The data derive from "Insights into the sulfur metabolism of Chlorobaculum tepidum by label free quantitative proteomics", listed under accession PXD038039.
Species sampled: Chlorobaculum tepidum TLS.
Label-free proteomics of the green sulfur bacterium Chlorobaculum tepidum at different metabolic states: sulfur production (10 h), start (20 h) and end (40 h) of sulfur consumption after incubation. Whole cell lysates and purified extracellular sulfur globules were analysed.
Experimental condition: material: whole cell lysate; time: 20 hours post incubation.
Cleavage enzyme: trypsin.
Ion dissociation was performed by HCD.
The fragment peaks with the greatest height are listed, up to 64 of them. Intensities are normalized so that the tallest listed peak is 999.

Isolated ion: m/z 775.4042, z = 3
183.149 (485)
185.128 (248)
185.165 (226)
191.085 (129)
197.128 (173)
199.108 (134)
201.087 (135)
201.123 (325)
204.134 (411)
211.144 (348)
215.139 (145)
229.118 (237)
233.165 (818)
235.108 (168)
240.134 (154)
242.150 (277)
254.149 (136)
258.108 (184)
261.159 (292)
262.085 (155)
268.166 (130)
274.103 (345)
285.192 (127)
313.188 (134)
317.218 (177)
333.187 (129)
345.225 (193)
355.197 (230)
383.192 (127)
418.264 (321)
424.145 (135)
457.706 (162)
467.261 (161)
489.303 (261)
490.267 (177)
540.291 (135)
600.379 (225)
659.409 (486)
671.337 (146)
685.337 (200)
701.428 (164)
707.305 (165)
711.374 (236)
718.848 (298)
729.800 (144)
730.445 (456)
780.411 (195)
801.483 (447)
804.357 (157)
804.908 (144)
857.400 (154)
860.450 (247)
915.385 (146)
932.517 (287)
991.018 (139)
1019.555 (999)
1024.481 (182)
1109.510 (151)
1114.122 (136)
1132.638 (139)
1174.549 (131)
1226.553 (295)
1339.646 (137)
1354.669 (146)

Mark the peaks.
y2 204.134, y3 317.218, y4 418.264, y5 489.303, y7 659.409, y8 730.445, y9 801.483, y10 932.517, y11 1019.555, y12 1132.638, b2 261.159, b4 490.267, b8 860.450, y4-NH3++ 201.123, b11-H2O 1174.549, a2 233.165, internal-IA 185.128, internal-TI-H2O 197.128, internal-AE 201.087, internal-TI 215.139, internal-IQ 242.150, internal-NM[Oxidation] 262.085, internal-AAGL 313.188

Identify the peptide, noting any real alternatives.
FIQTGIAEANM[Oxidation]ISMAAGLATIGK (prob. 0.99)

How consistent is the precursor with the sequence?
Calculated m/z 775.4045 implies an error of -0.4 ppm.